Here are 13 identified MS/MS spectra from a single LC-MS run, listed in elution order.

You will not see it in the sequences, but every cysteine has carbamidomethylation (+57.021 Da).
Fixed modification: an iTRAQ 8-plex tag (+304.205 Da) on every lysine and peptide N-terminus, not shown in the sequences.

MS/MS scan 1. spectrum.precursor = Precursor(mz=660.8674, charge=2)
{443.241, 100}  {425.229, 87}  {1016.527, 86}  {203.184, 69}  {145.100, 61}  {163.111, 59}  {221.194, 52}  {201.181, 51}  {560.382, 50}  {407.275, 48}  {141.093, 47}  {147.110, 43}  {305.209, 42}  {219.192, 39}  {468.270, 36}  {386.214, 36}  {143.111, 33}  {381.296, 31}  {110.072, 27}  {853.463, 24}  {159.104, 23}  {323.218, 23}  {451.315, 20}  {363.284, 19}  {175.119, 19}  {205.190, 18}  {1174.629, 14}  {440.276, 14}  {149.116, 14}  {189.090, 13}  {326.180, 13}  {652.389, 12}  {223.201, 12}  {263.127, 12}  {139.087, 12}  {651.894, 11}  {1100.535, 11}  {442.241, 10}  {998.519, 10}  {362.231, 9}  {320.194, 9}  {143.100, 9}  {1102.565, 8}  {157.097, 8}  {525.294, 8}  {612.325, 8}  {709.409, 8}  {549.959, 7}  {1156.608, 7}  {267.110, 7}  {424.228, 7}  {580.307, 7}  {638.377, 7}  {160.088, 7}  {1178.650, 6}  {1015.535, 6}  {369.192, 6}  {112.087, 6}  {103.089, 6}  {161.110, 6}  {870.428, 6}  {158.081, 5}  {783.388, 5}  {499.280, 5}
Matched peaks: 451.315 -> y1 +K; 652.389 -> y4 +GGS; 709.409 -> y5 +G; 853.463 -> y7 +GS; 468.270 -> b1 +Y; 525.294 -> b2 +G; 612.325 -> b3 +S; 783.388 -> b6 +GGG; 870.428 -> b7 +S; 440.276 -> a1; 305.209 -> cleaved tag
Potential peptides:
* YGSGGGSK	90%
Theoretical neutral mass: 1319.7295 Da; Precursor error: -7.0 ppm; Bonds covered: 6 of 7; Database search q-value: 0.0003; Residues the ladder does not order: none

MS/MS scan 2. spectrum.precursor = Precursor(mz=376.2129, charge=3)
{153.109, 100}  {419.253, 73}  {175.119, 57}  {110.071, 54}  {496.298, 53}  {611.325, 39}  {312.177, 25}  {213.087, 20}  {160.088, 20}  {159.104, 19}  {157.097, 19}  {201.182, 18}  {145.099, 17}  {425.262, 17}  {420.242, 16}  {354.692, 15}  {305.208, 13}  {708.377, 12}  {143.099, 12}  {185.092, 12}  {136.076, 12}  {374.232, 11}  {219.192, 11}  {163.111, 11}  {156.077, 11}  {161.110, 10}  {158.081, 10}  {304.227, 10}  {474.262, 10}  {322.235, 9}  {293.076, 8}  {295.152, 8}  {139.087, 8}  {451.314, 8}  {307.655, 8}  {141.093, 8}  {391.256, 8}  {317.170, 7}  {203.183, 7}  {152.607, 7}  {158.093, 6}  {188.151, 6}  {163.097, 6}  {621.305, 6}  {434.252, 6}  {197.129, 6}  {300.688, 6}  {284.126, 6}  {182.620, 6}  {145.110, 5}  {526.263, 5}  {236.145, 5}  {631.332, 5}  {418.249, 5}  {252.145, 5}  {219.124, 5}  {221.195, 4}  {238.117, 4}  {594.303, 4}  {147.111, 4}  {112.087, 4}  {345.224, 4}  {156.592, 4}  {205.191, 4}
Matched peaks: 175.119 -> y1 +R; 312.177 -> y2 +H; 156.592 -> y2 2+; 425.262 -> y3 +L; 496.298 -> y4 +A; 611.325 -> y5 +D; 708.377 -> y6 +P; 354.692 -> y6 2+; 419.253 -> b1 +N; 631.332 -> b3 +PD; 158.093 -> y1-NH3; 295.152 -> y2-NH3; 594.303 -> y5-NH3; 391.256 -> a1; 185.092 -> internal-PD-CO; 213.087 -> internal-PD; 284.126 -> internal-PDA; 110.071 -> immonium H; 112.087 -> immonium R-NH3
Potential peptides:
* NPDALHR	99%
Theoretical neutral mass: 1125.6198 Da; Precursor error: -2.6 ppm; Bonds covered: 6 of 6; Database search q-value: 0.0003; Residues the ladder does not order: none

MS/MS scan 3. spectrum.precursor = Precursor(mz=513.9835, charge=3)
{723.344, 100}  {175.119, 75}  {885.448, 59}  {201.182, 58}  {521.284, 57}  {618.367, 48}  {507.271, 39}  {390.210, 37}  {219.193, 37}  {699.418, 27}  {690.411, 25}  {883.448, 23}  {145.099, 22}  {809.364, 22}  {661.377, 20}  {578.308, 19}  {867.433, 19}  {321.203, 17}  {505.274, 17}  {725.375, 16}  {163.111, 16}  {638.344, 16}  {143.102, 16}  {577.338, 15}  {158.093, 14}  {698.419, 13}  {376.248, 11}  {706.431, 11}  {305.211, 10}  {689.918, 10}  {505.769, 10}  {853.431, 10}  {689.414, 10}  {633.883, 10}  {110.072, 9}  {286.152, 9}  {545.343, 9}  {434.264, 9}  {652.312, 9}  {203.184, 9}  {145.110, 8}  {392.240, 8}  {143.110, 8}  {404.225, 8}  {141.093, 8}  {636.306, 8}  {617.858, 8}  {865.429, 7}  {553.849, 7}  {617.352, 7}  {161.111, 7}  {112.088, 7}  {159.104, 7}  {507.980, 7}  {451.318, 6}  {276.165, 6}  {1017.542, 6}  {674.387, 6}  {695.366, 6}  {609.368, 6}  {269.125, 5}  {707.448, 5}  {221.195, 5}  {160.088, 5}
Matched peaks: 175.119 -> y1 +R; 545.343 -> y5; 674.387 -> y6 +E; 553.849 -> y7 2+ +K; 577.338 -> b5 2+; 633.883 -> b6 2+ +I; 158.093 -> y1-NH3; 507.980 -> prec-H2O 3+; 112.088 -> immonium R-NH3
Potential peptides:
* EKETGIVR	90%
Theoretical neutral mass: 1538.9242 Da; Precursor error: +2.9 ppm; Bonds covered: 6 of 7; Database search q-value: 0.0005; Residues the ladder does not order: T4-G5

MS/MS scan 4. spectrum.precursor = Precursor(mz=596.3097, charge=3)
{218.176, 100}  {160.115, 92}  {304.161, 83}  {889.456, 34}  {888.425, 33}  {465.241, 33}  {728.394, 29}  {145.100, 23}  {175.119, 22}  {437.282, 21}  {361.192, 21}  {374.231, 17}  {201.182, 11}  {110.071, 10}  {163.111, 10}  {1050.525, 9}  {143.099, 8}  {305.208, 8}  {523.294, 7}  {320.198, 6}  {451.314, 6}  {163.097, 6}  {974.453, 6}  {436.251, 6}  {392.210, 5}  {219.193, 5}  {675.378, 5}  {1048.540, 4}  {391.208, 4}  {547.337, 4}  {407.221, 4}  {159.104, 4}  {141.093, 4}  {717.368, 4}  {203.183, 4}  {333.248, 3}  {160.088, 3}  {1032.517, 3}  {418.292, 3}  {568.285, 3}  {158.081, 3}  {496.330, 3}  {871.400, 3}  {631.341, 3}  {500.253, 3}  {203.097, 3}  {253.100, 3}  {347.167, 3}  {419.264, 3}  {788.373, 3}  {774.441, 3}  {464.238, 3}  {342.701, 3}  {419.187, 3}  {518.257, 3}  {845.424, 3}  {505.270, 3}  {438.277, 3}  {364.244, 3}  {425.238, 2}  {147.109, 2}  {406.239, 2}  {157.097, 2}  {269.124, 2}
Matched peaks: 175.119 -> y1 +R; 717.368 -> y6; 845.424 -> y8 +GA; 418.292 -> b1 +L; 547.337 -> b2 +E; 342.701 -> b3 2+ +H; 407.221 -> b4 2+ +E; 500.253 -> b6 2+ +EG; 110.071 -> immonium H; 305.208 -> cleaved tag
Potential peptides:
* LEHEEGAPCTAIR	90%
Theoretical neutral mass: 1785.8986 Da; Precursor error: +4.8 ppm; Bonds covered: 8 of 12; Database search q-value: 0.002; Residues the ladder does not order: P8-I12

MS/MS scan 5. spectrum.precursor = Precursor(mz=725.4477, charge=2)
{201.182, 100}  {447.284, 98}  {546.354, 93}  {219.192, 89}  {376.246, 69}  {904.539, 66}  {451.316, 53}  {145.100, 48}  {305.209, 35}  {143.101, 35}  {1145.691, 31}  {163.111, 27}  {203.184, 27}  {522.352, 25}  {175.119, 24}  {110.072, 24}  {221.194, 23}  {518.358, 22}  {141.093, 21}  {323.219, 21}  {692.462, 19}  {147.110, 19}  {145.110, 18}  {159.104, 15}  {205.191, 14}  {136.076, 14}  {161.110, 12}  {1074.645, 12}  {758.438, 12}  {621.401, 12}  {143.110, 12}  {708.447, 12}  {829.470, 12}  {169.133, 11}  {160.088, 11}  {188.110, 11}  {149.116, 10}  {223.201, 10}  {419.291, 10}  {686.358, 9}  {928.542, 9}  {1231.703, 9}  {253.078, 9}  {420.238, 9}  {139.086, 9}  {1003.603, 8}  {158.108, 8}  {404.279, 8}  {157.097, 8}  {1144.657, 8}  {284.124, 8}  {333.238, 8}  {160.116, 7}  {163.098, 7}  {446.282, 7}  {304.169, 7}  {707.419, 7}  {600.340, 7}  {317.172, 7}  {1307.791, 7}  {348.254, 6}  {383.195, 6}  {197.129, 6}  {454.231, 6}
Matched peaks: 451.316 -> y1 +K; 522.352 -> y2 +A; 692.462 -> y4 +AV; 904.539 -> y6 +PD; 1003.603 -> y7 +V; 1074.645 -> y8 +A; 376.246 -> b1 +A; 447.284 -> b2 +A; 546.354 -> b3 +V; 758.438 -> b5 +PD; 829.470 -> b6 +A; 928.542 -> b7 +V; 348.254 -> a1; 419.291 -> a2; 518.358 -> a3; 284.124 -> internal-PDA; 454.231 -> internal-PDAVA
Potential peptides:
* AAVPDAVAK	99%
Theoretical neutral mass: 1448.8812 Da; Precursor error: -0.3 ppm; Bonds covered: 7 of 8; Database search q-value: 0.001; Residues the ladder does not order: P4-D5

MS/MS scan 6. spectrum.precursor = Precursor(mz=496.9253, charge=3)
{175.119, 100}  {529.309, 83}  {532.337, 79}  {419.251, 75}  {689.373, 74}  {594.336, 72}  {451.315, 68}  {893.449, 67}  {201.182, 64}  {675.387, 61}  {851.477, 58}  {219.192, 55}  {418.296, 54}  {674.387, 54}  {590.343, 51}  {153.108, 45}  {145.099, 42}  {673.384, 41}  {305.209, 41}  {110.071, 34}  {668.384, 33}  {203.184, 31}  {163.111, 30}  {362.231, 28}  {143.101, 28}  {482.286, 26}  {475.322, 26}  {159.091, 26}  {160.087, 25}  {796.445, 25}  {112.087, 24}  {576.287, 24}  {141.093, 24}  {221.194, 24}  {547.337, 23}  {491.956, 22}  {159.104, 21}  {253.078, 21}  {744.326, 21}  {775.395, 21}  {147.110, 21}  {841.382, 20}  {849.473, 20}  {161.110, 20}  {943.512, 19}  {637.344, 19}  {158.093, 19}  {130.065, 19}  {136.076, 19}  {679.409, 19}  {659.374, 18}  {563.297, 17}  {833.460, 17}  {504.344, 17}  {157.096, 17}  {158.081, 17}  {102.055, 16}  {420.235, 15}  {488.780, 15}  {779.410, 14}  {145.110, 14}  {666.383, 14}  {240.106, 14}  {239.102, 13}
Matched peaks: 175.119 -> y1 +R; 744.326 -> y5; 841.382 -> y6 +P; 418.296 -> b1 +I; 547.337 -> b2 +E; 158.093 -> y1-NH3; 102.055 -> immonium E; 112.087 -> immonium R-NH3; 136.076 -> immonium Y
Potential peptides:
* IETPYENYR	90%
Theoretical neutral mass: 1487.7563 Da; Precursor error: -1.5 ppm; Bonds covered: 5 of 8; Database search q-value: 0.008; Residues the ladder does not order: Y5-Y8

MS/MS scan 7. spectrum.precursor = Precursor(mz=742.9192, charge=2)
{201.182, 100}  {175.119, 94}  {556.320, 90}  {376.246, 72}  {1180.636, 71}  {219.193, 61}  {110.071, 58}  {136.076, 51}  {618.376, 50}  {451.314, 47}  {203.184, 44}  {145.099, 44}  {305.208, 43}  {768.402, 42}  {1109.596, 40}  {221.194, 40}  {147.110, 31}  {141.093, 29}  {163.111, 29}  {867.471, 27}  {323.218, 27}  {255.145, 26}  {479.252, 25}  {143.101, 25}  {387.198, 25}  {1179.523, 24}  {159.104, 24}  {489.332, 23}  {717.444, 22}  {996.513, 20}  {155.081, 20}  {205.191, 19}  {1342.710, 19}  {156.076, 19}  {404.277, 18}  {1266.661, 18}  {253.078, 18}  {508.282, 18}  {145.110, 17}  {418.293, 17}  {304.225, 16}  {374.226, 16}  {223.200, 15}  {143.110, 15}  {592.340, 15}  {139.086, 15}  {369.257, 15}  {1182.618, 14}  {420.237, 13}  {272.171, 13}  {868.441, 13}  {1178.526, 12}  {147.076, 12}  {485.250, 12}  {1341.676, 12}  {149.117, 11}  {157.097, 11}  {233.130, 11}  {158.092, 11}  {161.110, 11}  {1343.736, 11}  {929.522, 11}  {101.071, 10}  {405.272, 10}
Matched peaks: 175.119 -> y1 +R; 272.171 -> y2 +P; 556.320 -> y6; 768.402 -> y8 +PD; 867.471 -> y9 +V; 996.513 -> y10 +E; 1109.596 -> y11 +L; 376.246 -> b1 +A; 489.332 -> b2 +L; 618.376 -> b3 +E; 717.444 -> b4 +V; 929.522 -> b6 +PD; 158.092 -> y1-NH3; 255.145 -> y2-NH3
Potential peptides:
* ALEVPDGGGLPR	99%
Theoretical neutral mass: 1483.8301 Da; Precursor error: -4.2 ppm; Bonds covered: 7 of 11; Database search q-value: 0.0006; Residues the ladder does not order: P5-D6, G7-L10

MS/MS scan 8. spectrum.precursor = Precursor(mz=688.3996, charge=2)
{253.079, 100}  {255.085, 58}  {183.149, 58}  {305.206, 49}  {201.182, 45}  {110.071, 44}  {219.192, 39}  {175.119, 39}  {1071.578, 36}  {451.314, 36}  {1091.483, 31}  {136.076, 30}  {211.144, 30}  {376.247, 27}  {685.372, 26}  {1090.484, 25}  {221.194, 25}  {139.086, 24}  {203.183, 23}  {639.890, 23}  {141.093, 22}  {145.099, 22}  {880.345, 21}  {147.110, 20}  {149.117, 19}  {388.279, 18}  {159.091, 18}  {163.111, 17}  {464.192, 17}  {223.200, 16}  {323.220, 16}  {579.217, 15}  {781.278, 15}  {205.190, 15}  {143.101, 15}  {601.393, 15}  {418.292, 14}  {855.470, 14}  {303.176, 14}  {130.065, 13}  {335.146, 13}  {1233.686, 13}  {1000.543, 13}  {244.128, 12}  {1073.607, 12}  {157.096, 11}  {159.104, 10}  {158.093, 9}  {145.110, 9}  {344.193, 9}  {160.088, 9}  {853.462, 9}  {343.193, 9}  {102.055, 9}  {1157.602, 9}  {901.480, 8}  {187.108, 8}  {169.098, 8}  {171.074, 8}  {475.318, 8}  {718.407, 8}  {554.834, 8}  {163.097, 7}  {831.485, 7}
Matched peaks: 175.119 -> y1 +R; 303.176 -> y3 +GA; 901.480 -> y8; 1000.543 -> y9 +V; 376.247 -> b1 +A; 475.318 -> b2 +V; 718.407 -> b4 +EN; 831.485 -> b5 +L; 1073.607 -> b7 +LE; 158.093 -> y1-NH3; 102.055 -> immonium E
Potential peptides:
* AVENLLEGAR	90%
Theoretical neutral mass: 1374.7774 Da; Precursor error: +5.3 ppm; Bonds covered: 6 of 9; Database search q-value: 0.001; Residues the ladder does not order: E3-N4, L6-E7, G8-A9

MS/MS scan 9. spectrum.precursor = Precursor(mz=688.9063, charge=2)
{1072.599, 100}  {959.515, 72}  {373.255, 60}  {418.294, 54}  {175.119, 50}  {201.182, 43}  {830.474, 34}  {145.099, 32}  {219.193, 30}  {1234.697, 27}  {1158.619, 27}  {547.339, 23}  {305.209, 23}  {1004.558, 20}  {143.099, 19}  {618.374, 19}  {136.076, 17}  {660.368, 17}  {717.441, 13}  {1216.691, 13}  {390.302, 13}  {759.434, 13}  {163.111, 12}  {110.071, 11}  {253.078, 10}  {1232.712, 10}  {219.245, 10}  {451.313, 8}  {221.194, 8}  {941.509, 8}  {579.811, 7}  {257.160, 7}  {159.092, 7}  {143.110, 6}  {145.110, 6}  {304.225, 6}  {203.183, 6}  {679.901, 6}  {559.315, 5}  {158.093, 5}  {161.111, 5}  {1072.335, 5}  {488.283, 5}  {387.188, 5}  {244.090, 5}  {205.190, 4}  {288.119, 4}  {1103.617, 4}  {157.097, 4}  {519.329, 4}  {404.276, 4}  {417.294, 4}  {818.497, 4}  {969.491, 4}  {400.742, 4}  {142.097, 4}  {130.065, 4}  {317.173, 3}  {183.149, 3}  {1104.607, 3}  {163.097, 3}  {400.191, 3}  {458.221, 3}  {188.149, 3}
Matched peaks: 175.119 -> y1 +R; 373.255 -> y3 +VV; 488.283 -> y4 +D; 559.315 -> y5 +A; 660.368 -> y6 +T; 759.434 -> y7 +V; 830.474 -> y8 +A; 959.515 -> y9 +E; 418.294 -> b1 +I; 547.339 -> b2 +E; 618.374 -> b3 +A; 717.441 -> b4 +V; 818.497 -> b5 +T; 1004.558 -> b7 +AD; 1103.617 -> b8 +V; 158.093 -> y1-NH3; 257.160 -> y2-NH3; 941.509 -> y9-H2O; 390.302 -> a1; 679.901 -> prec-H2O 2+; 288.119 -> internal-TAD; 387.188 -> internal-VTAD
Potential peptides:
* IEAVTADVVR	99%
Theoretical neutral mass: 1375.7978 Da; Precursor error: +0.2 ppm; Bonds covered: 9 of 9; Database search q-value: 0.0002; Residues the ladder does not order: none

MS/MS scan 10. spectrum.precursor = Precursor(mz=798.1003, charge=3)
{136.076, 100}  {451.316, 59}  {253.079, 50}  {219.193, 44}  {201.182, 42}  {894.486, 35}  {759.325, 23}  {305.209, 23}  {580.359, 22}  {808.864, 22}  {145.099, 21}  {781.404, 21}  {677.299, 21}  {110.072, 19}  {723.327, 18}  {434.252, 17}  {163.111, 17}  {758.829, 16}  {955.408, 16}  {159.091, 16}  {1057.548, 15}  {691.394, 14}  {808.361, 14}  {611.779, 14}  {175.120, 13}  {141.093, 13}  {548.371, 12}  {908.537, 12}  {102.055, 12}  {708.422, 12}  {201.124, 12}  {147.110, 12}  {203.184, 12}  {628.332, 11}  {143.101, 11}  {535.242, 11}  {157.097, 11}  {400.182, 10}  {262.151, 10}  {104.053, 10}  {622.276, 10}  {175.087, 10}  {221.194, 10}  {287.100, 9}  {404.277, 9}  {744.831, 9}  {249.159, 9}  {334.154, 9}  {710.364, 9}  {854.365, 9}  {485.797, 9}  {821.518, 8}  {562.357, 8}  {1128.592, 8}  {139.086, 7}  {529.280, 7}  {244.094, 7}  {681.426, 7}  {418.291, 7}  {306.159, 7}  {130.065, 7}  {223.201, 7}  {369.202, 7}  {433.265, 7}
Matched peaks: 451.316 -> y1 +K; 580.359 -> y2 +E; 708.422 -> y3 +Q; 908.537 -> y5 +SL; 434.252 -> b1 +E; 710.364 -> b3 +FE; 781.404 -> b4 +A; 894.486 -> b5 +L; 1057.548 -> b6 +Y; 1128.592 -> b7 +A; 562.357 -> y2-H2O; 691.394 -> y3-NH3; 102.055 -> immonium E; 136.076 -> immonium Y
Potential peptides:
* EFEALYAENLSLQEK	99%
Theoretical neutral mass: 2391.2783 Da; Precursor error: +0.3 ppm; Bonds covered: 10 of 14; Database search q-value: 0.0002; Residues the ladder does not order: F2-E3, E8-L10, S11-L12

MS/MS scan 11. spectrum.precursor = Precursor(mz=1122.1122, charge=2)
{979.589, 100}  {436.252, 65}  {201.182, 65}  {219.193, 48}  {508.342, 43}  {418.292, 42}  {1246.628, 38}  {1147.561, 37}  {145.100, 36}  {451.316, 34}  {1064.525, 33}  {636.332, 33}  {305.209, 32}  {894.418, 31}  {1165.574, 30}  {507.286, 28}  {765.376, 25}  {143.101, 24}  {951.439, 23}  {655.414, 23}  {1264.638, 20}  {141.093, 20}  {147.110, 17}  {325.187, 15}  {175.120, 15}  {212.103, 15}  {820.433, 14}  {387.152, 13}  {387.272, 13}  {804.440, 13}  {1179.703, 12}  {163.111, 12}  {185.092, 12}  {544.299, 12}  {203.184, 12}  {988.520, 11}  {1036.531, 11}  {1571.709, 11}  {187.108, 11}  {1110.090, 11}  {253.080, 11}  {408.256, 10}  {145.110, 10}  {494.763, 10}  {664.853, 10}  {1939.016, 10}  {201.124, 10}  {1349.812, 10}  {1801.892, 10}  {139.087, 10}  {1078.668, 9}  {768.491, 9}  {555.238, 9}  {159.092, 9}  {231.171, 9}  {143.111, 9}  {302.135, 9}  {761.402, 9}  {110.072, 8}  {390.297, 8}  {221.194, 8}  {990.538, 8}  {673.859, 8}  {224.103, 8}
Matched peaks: 451.316 -> y1 +K; 508.342 -> y2 +G; 655.414 -> y3 +F; 768.491 -> y4 +L; 979.589 -> y6 +PN; 1078.668 -> y7 +V; 1179.703 -> y8 +T; 1349.812 -> y10 +GL; 436.252 -> b1 +M; 507.286 -> b2 +A; 636.332 -> b3 +E; 765.376 -> b4 +E; 894.418 -> b5 +E; 951.439 -> b6 +G; 1064.525 -> b7 +L; 1165.574 -> b8 +T; 1264.638 -> b9 +V; 1147.561 -> b8-H2O; 1246.628 -> b9-H2O; 408.256 -> a1; 1036.531 -> a7; 201.124 -> internal-TV; 212.103 -> internal-PN; 325.187 -> internal-PNL
Potential peptides:
* MAEEEGLTVPNLFGK	99%
Theoretical neutral mass: 2242.2129 Da; Precursor error: -1.4 ppm; Bonds covered: 13 of 14; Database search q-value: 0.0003; Residues the ladder does not order: P10-N11

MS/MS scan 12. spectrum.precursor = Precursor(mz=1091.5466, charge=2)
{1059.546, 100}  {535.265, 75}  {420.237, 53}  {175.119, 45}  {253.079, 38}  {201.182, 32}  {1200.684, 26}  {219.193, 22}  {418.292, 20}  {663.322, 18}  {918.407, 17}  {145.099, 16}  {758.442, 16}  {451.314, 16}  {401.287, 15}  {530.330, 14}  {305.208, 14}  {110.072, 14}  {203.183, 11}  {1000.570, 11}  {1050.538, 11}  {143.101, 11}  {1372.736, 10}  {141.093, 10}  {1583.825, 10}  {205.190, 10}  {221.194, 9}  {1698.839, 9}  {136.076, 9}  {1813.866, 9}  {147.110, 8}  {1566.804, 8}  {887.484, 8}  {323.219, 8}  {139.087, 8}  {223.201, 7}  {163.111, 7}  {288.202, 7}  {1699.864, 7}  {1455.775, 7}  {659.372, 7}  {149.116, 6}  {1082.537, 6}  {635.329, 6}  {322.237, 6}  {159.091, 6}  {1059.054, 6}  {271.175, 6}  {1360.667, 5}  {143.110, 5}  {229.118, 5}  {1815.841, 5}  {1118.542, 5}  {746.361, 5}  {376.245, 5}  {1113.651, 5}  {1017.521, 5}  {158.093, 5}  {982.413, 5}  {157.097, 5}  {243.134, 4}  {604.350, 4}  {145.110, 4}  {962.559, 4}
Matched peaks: 175.119 -> y1 +R; 288.202 -> y2 +I; 401.287 -> y3 +L; 530.330 -> y4 +E; 659.372 -> y5 +E; 758.442 -> y6 +V; 887.484 -> y7 +E; 1000.570 -> y8 +L; 1113.651 -> y9 +I; 1200.684 -> y10 +S; 1372.736 -> y12 +GD; 420.237 -> b1 +D; 535.265 -> b2 +D; 663.322 -> b3 +Q; 982.413 -> b6 +M[+15.9949]GD; 158.093 -> y1-NH3; 271.175 -> y2-NH3; 1455.775 -> y13-CH4SO; 1583.825 -> y14-CH4SO; 746.361 -> b4-CH4SO; 918.407 -> b6-CH4SO; 635.329 -> a3; 1059.546 -> prec-CH4SO 2+; 1082.537 -> prec-H2O 2+
Potential peptides:
* DDQM[+15.9949]GDSILEVEELIR	99%
Theoretical neutral mass: 2181.0778 Da; Precursor error: +0.4 ppm; Bonds covered: 14 of 15; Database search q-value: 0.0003; Residues the ladder does not order: G5-D6

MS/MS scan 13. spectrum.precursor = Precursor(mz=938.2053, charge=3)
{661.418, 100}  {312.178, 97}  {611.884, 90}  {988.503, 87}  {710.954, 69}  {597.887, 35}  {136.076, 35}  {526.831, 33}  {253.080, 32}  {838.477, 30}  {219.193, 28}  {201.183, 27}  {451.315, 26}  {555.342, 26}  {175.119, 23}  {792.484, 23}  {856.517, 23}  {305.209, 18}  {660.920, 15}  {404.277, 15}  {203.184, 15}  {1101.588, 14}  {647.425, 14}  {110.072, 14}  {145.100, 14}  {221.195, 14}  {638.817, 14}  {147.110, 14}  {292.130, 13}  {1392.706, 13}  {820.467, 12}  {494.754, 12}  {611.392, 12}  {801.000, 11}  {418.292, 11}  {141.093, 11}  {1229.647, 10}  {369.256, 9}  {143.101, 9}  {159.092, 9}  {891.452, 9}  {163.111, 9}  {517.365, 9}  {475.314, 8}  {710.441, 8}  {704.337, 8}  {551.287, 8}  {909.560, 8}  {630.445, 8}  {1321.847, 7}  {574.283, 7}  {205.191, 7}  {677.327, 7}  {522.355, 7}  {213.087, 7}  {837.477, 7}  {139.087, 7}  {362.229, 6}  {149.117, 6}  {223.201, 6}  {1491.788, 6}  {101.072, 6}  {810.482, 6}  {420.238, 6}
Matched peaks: 175.119 -> y1 +R; 312.178 -> y2 +H; 574.283 -> y4 +FD; 891.452 -> y7 +GFL; 988.503 -> y8 +P; 494.754 -> y8 2+; 1101.588 -> y9 +L; 1229.647 -> y10 +Q; 1392.706 -> y11 +Y; 1491.788 -> y12 +V; 369.256 -> b1 2+ +K; 526.831 -> b4 2+ +LSD; 555.342 -> b5 2+ +G; 611.884 -> b6 2+ +L; 1321.847 -> b7 +V; 661.418 -> b7 2+; 710.954 -> b8 2+ +V; 792.484 -> b9 2+ +Y; 856.517 -> b10 2+ +Q; 292.130 -> internal-YQ; 677.327 -> internal-PGFLFD; 101.072 -> immonium Q; 110.072 -> immonium H; 136.076 -> immonium Y
Potential peptides:
* KLSDGLVVYQLPGFLFDHR	99%
Theoretical neutral mass: 2811.5897 Da; Precursor error: +1.6 ppm; Bonds covered: 13 of 18; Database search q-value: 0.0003; Residues the ladder does not order: L2-D4, G13-L15, F16-D17

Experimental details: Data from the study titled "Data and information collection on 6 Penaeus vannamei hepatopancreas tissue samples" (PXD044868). Taxon: Penaeus vannamei. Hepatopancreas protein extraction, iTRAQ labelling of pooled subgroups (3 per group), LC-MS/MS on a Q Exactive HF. Conditions of this sample: material: hepatopancreas; treatment: white spot syndrome virus infection; time: 12 h post infection. Proteins were proteolysed with trypsin. The instrument used was Q Exactive HF.